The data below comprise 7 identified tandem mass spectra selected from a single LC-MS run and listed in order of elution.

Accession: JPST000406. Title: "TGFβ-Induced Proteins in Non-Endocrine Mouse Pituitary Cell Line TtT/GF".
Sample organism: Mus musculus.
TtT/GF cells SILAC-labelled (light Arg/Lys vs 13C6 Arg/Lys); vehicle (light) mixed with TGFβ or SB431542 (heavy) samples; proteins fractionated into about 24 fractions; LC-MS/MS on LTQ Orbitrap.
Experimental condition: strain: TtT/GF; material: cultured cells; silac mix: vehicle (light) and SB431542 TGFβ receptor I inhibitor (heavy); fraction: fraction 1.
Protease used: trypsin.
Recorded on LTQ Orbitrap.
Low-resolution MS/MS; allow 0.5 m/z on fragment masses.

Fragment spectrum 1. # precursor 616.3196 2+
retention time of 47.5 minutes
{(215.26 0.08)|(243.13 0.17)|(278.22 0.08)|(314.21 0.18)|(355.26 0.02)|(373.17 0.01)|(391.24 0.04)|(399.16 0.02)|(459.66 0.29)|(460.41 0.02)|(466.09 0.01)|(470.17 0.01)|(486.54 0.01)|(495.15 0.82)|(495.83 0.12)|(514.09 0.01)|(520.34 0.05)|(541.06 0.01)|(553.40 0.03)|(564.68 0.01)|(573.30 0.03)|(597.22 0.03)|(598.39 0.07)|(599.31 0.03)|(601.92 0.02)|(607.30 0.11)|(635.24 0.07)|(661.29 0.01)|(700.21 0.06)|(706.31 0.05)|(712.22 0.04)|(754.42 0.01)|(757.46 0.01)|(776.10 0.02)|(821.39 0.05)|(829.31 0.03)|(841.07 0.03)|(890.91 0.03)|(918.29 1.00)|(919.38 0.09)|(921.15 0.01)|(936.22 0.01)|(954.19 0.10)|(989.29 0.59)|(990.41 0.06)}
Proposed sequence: LEAPDADELPR(+6.02) (very high, 99%)
Monoisotopic mass: 1230.6188 Da
Bonds covered: 8 of 10
Organism: Mus musculus
Precursor neutral mass: 1230.625 Da
Order not fixed by the main ion series: L1-E2, P10-R11
What each peak is: {"a2": 215.26, "b2": 243.13, "y2": 278.22, "b3": 314.21, "y3": 391.24, "y8++": 459.66, "y9++": 495.15, "y4": 520.34, "b6": 597.22, "parent-H2O++": 607.30, "y5": 635.24, "y6": 706.31, "b7": 712.22, "y7": 821.39, "y8": 918.29, "y8 13C": 919.38, "b9": 954.19, "y9": 989.29, "y9 13C": 990.41}

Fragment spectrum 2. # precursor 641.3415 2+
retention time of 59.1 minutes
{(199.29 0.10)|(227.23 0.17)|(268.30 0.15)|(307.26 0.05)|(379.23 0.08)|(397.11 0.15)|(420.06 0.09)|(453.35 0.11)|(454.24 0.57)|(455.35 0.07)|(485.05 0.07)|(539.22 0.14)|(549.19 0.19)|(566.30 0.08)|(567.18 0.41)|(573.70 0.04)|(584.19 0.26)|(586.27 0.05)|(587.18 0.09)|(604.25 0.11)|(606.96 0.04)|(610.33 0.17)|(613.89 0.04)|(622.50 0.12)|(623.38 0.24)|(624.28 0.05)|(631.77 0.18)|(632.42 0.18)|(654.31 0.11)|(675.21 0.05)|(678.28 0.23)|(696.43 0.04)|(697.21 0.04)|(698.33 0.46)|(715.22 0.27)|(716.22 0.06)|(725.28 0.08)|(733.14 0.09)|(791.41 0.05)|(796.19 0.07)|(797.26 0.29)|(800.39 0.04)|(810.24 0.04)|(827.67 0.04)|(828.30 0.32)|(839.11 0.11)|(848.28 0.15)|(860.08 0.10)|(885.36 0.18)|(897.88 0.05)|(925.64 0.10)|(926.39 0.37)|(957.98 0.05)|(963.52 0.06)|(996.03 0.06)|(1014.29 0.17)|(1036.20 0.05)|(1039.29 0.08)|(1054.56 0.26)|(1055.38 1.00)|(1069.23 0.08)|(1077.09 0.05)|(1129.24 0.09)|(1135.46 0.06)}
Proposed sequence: LIEEVMIGEDK(+6.02) (very high, 99%)
Monoisotopic mass: 1280.6629 Da
Bonds covered: 8 of 10
Organism: Mus musculus
Precursor neutral mass: 1280.668 Da
Order not fixed by the main ion series: D10-K11
What each peak is: {"y3": 397.11, "y4": 454.24, "y4 13C": 455.35, "b4": 485.05, "y5-H2O": 549.19, "b5-H2O": 566.30, "y5": 567.18, "b5": 584.19, "parent-H2O++": 632.42, "b6-H2O": 697.21, "y6": 698.33, "b6": 715.22, "b6 13C": 716.22, "y7": 797.26, "a7": 800.39, "b7-H2O": 810.24, "b7": 828.30, "b8": 885.36, "y8": 926.39, "b9": 1014.29, "y9": 1055.38}

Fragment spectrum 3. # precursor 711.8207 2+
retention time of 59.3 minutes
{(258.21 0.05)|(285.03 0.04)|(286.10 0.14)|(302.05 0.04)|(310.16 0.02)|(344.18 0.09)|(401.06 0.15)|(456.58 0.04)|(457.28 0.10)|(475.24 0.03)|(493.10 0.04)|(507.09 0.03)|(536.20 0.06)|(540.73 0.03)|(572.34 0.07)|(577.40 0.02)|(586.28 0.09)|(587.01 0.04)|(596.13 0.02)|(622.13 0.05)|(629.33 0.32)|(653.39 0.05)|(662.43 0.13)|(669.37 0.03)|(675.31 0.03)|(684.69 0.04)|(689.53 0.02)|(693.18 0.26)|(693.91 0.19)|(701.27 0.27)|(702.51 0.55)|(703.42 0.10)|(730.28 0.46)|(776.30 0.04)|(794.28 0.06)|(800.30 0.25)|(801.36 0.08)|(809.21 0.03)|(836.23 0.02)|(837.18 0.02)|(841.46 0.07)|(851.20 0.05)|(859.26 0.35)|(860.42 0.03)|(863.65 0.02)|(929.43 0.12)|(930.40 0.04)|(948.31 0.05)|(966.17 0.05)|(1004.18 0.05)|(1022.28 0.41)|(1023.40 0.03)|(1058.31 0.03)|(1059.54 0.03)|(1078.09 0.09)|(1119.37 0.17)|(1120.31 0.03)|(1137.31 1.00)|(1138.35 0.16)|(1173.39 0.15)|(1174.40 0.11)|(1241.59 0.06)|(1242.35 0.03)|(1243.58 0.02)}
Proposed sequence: VWDYETGDFER(+6.02) (very high, 99%)
Monoisotopic mass: 1421.6195 Da
Bonds covered: 9 of 10
Organism: Mus musculus
Precursor neutral mass: 1421.627 Da
Order not fixed by the main ion series: E10-R11
What each peak is: {"a2": 258.21, "b2": 286.10, "y2": 310.16, "b3": 401.06, "y3": 457.28, "a4": 536.20, "y4": 572.34, "y5": 629.33, "y10++": 662.43, "b5-H2O": 675.31, "b5": 693.18, "parent-H2O++": 702.51, "y6": 730.28, "b6-H2O": 776.30, "b6": 794.28, "b7": 851.20, "y7": 859.26, "y7 13C": 860.42, "b8-H2O": 948.31, "b8": 966.17, "y8": 1022.28, "y8 13C": 1023.40, "y9-H2O": 1119.37, "y9": 1137.31, "y9 13C": 1138.35}

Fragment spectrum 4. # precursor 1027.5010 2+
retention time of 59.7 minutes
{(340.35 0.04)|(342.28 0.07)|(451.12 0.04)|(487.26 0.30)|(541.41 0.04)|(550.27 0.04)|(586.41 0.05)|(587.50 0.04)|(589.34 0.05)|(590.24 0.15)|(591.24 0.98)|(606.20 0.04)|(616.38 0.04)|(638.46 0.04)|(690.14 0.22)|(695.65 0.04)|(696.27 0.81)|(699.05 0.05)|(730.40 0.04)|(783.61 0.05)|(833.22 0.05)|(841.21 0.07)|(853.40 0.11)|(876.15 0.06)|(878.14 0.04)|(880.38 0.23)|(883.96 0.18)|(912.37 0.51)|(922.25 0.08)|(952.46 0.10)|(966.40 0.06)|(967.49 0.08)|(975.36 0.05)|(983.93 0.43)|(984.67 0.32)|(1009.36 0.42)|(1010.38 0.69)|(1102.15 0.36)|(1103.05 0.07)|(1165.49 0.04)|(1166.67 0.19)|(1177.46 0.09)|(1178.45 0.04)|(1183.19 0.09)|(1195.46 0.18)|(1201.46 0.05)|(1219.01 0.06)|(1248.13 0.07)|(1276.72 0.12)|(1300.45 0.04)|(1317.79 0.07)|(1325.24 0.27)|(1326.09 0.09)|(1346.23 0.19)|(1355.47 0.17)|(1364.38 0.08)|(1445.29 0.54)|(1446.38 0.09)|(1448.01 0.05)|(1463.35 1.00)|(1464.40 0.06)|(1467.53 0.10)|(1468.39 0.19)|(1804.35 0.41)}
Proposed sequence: EQGATVLC(+57.02)GGEVYVPEDPK(+6.02) (very high, 99%)
Monoisotopic mass: 2052.9770 Da
Bonds covered: 10 of 18
Organism: Mus musculus
Precursor neutral mass: 2052.987 Da
Order not fixed by the main ion series: E1-T5, P15-D17, P18-K19
What each peak is: {"b5": 487.26, "y9++": 541.41, "y5": 591.24, "y6": 690.14, "b7": 699.05, "b8-H2O": 841.21, "y7": 853.40, "y8": 952.46, "b11": 1102.15, "b11 13C": 1103.05, "y11-H2O": 1177.46, "b12-H2O": 1183.19, "y11": 1195.46, "b12": 1201.46, "b13-H2O": 1346.23, "y12": 1355.47, "b13": 1364.38, "b14": 1463.35, "b14 13C": 1464.40, "y13": 1468.39, "b17": 1804.35}

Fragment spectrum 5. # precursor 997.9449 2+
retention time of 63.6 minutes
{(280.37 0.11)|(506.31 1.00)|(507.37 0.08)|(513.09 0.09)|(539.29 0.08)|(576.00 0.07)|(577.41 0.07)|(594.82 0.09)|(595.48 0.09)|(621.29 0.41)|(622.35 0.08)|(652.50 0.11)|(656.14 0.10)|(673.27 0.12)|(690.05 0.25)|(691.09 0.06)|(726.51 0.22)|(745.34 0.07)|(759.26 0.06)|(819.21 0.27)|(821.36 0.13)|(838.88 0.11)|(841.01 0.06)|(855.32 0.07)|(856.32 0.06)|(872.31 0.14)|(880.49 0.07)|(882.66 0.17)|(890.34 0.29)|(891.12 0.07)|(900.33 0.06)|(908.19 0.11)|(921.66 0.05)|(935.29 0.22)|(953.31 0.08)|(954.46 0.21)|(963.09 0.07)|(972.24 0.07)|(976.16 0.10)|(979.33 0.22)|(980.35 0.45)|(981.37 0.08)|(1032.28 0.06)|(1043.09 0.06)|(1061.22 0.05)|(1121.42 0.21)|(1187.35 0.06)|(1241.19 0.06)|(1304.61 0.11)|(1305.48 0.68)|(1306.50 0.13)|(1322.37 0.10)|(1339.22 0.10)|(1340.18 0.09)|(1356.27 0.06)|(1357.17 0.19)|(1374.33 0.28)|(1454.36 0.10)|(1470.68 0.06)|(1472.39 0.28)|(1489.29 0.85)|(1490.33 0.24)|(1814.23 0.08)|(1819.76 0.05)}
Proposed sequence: WNDNC(+57.02)PSWNTVDPEVR(+6.02) (high, 90%)
Monoisotopic mass: 1993.8684 Da
Bonds covered: 6 of 15
Precursor neutral mass: 1993.875 Da
Order not fixed by the main ion series: W1-C5, P6-S7, T10-V11, P13-R16
What each peak is: {"y4": 506.31, "y4 13C": 507.37, "b4-NH3": 513.09, "y5": 621.29, "y5 13C": 622.35, "b5-NH3": 673.27, "b5": 690.05, "b5 13C": 691.09, "a6": 759.26, "y7": 821.36, "y14-H2O++": 838.88, "y8": 935.29, "a8": 1032.28, "b8-NH3": 1043.09, "y9": 1121.42, "y11": 1305.48, "y11 13C": 1306.50, "b11-H2O": 1356.27, "b11": 1374.33, "b12-NH3": 1472.39, "b12": 1489.29, "b12 13C": 1490.33}

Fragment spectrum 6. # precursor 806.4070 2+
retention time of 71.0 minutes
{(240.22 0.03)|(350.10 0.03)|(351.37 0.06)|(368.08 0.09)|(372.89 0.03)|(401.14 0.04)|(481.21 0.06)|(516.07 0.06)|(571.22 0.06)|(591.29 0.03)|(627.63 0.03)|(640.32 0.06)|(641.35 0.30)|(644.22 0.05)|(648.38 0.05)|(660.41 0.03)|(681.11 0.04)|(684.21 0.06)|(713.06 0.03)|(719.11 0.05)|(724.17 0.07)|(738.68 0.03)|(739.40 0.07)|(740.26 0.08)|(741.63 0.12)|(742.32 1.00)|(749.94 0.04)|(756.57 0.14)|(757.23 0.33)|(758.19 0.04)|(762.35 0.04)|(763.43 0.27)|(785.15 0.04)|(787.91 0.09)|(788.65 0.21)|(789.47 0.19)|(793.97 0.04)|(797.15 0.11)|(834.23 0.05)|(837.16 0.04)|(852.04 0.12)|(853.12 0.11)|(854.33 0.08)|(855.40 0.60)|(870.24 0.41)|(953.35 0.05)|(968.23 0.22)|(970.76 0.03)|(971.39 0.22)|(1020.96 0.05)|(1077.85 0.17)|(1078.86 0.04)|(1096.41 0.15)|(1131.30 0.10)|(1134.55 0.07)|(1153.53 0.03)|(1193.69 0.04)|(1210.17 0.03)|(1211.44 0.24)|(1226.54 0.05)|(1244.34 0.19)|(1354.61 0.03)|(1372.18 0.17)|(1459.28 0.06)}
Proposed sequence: GEDVDQLITC(+57.02)IQSK(+6.02) (very high, 99%)
Monoisotopic mass: 1610.7917 Da
Bonds covered: 9 of 13
Organism: Mus musculus
Precursor neutral mass: 1610.799 Da
Order not fixed by the main ion series: G1-V4, S13-K14
What each peak is: {"y2": 240.22, "y3-H2O": 350.10, "y3": 368.08, "a4": 372.89, "b4": 401.14, "y4": 481.21, "b5": 516.07, "y5": 641.35, "b6": 644.22, "y6-H2O": 724.17, "b7-NH3": 740.26, "y6": 742.32, "b7": 757.23, "b7 13C": 758.19, "parent-H2O++": 797.15, "y7-H2O": 837.16, "b8-H2O": 852.04, "y7": 855.40, "b8": 870.24, "b9-H2O": 953.35, "y8": 968.23, "b9": 971.39, "y9": 1096.41, "b10": 1131.30, "y10": 1211.44, "b11-H2O": 1226.54, "b11": 1244.34, "b12-H2O": 1354.61}

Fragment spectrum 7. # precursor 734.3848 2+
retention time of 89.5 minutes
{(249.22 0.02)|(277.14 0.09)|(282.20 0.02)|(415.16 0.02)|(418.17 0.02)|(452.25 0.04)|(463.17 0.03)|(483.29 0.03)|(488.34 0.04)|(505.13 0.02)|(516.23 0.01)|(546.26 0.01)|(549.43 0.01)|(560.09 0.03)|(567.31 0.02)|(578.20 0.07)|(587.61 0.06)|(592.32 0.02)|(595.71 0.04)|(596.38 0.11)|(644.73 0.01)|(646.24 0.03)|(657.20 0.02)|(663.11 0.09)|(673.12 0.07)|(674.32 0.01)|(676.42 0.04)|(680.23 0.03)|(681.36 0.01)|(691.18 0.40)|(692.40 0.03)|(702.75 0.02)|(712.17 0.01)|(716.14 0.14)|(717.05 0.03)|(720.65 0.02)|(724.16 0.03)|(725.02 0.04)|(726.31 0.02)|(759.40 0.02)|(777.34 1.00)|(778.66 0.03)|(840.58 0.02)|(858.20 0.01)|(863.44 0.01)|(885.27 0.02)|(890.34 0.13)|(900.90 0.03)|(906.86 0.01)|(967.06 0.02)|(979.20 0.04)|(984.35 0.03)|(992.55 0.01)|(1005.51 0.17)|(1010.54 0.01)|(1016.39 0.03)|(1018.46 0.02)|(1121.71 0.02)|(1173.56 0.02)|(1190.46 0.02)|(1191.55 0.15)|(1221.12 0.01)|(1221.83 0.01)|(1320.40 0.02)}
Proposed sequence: FEWDLPLDGTLR(+6.02) (very high, 99%)
Monoisotopic mass: 1466.7501 Da
Bonds covered: 6 of 11
Organism: Mus musculus
Precursor neutral mass: 1466.755 Da
Order not fixed by the main ion series: F1-E2, L7-D8, G9-R12
What each peak is: {"a2": 249.22, "b2 or y2-NH3": 277.14, "y4": 452.25, "b3": 463.17, "b4-H2O": 560.09, "b4": 578.20, "y10++": 596.38, "a5": 663.11, "b5-H2O": 673.12, "b5-H2O 13C": 674.32, "y6": 680.23, "y6 13C": 681.36, "b5": 691.18, "y7": 777.34, "y8": 890.34, "y9": 1005.51, "b8": 1016.39, "y10": 1191.55}